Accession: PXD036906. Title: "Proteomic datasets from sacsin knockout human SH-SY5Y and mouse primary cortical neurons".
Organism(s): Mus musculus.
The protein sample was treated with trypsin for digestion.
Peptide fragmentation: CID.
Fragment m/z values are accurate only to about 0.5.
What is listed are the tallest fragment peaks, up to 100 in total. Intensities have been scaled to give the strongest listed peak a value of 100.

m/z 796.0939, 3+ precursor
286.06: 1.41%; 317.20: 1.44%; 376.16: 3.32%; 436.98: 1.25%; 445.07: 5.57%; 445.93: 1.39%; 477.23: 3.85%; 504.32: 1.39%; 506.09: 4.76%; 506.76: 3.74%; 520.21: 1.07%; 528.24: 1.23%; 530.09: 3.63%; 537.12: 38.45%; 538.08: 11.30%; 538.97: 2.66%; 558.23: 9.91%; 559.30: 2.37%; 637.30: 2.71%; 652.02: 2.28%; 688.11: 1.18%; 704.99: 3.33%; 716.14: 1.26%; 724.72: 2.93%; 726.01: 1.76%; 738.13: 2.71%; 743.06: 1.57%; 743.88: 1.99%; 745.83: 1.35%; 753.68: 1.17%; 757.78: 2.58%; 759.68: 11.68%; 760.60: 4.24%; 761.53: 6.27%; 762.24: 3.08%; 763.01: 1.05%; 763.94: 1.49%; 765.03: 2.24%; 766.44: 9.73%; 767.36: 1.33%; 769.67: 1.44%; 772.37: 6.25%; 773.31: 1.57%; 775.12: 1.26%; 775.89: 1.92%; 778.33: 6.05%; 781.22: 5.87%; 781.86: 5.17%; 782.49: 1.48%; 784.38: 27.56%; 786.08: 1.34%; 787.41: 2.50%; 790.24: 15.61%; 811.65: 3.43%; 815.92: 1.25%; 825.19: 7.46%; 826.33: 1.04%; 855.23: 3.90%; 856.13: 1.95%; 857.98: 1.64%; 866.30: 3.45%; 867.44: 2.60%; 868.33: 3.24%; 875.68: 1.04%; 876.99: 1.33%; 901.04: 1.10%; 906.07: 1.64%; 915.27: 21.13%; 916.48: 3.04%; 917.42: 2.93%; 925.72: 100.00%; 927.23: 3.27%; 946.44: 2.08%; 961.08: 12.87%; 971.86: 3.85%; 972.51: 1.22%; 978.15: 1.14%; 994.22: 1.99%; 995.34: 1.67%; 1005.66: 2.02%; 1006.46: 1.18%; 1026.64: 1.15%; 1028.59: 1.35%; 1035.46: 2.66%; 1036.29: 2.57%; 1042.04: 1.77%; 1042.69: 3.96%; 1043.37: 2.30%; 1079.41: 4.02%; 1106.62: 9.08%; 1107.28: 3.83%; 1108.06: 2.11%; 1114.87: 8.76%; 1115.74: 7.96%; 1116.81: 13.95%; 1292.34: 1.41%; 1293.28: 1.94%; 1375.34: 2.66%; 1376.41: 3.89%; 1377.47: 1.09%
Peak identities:
445.07	b2
445.93	b2+i
537.12	y4
538.08	y4+i
558.23	b3
559.30	b3+i
637.30	b4-18
704.99	b11^2
766.44	y13^2
790.24	precursor-18^3
855.23	b6
856.13	b6+i
866.30	y15^2
915.27	y16^2
925.72	b15^2
961.08	b16^2
1035.46	y18^2
1042.69	b17^2
1106.62	b18^2 or y9
Match: (tmt)-SQIPAERPTAQNVLDAYQR (99%)
PTMs: a TMT 6/10/11-plex tag on the N-terminus; Formula: C100[13C]4H169N30[15N]O33; Cleavages seen: 9 of 18; Taxon: Mus musculus; Measured neutral mass: 2385.260 Da; Order taken from the database: A5-E6, R7-Q11, N12-D15, Q18-R19